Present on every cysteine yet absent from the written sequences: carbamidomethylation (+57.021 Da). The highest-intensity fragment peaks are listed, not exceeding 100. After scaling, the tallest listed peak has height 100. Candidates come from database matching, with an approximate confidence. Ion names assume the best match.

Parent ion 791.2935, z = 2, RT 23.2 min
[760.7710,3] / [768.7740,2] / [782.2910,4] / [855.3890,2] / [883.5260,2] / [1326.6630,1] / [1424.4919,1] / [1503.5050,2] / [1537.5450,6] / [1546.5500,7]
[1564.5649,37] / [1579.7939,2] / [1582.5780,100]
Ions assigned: y7 (855.39) | precursor-18^2 (782.29)
Leading candidate: ASTNNGEFFDGVDR + an iron(III) ion in place of three protons (+52.911 Da) (site open) [40%]
Measured neutral mass: 1580.572 Da

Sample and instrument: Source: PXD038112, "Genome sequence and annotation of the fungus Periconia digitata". Sample from Periconia digitata. Conditions of this sample: strain: Y3 (CNCM I-4278); material: mycelium. Cleaved with trypsin. Instrument of acquisition: timsTOF Pro.